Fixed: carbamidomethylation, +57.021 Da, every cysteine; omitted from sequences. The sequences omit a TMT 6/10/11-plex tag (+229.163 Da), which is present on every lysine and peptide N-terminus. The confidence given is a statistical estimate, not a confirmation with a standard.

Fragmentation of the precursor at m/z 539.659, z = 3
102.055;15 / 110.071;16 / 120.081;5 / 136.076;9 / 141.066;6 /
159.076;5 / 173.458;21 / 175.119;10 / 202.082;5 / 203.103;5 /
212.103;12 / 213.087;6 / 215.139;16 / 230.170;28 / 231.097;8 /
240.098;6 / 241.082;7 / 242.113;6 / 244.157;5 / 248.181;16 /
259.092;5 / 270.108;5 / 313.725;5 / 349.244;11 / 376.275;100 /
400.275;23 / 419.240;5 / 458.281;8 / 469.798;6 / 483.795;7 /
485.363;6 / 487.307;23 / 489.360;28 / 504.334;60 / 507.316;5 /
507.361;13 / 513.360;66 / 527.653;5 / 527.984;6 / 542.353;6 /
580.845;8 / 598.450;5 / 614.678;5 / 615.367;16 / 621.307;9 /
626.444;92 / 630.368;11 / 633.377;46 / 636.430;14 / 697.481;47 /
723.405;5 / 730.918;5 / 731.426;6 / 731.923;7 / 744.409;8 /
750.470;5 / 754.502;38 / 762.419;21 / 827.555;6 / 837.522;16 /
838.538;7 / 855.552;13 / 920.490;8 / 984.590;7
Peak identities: y1 at 376.275, b4 at 626.444, b3 at 513.360, y2 at 504.334, b5 at 697.481, y3 at 633.377, b6 at 754.502, cleaved tag at 230.170, b2 at 400.275, y2-NH3 at 487.307, y4 at 762.419, y3-H2O at 615.367, immonium E at 102.055, b7 at 855.552, y6 at 920.490, y4-H2O at 744.409, int. TE at 231.097, b8 at 984.590, int. EE-H2O at 241.082, int. TE-H2O at 213.087, int. GT-H2O at 141.066, a3 at 485.363, a7 at 827.555, int. GT at 159.076, a4 at 598.450, int. EE at 259.092, y2-NH3(2+) at 244.157, int. TE-CO at 203.103
Top candidate: GIILAGTEEQK
Assignment confidence: confident
PTMs: only the fixed ones; Matched intensity: 67%; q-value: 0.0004; Source protein: Complex I assembly factor ACAD9, mitochondrial (ACAD9, Q9H845); Location: 152-162; Organism: Homo sapiens; Neutral mass: 1615.955 Da; Residues the ladder does not order: G1-I2

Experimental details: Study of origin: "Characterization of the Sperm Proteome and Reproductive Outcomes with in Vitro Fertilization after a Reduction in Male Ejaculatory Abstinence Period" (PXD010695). Sample from Homo sapiens. Experimental condition: material: sperm from semen; clinical group: normal. Protease: trypsin. MS/MS on Orbitrap Fusion, fragmentation by HCD.